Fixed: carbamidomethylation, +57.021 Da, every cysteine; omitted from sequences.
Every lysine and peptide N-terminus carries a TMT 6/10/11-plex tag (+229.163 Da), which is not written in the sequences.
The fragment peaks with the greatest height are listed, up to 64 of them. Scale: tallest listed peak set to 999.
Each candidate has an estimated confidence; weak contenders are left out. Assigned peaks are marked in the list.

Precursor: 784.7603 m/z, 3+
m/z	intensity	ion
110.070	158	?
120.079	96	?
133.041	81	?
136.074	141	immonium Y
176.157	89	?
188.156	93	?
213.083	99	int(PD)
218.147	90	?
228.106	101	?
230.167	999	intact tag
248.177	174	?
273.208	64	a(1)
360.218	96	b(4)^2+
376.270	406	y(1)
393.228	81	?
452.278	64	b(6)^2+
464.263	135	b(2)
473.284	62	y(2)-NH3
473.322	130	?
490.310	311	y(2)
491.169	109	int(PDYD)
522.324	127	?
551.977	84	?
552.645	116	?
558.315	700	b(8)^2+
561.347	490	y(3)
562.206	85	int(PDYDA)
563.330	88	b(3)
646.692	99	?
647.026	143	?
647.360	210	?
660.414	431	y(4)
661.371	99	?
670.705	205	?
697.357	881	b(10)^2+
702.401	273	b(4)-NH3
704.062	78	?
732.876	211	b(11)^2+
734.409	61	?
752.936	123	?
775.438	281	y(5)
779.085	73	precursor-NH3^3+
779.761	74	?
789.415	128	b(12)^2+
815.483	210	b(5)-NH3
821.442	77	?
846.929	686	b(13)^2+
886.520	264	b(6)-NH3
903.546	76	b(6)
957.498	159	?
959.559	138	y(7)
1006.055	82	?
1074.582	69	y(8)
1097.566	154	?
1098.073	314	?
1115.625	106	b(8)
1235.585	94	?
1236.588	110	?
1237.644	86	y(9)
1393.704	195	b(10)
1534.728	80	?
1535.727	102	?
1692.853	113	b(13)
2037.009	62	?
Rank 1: AYVRLAPDYDALDVANK - 0.98
Calculated mass: 2351.2891 Da
Error: -12.8 ppm
Bonds covered: 13 of 16
Species: Mus musculus
Observed mass: 2351.259 Da
Order not shown by the fragments: A1-Y2, L5-A6, P7-D8

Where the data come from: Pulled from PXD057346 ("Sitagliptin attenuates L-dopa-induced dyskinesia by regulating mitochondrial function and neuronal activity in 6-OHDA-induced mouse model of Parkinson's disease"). Species of origin: Mus musculus. The sample: run type: fraction series; material: striatum; mixed conditions: vehicle + L-dopa and sitagliptin + L-dopa; fraction: fraction 05. The proteins had been digested by trypsin. Tandem mass spectra were obtained on Orbitrap Exploris 240 by means of HCD fragmentation.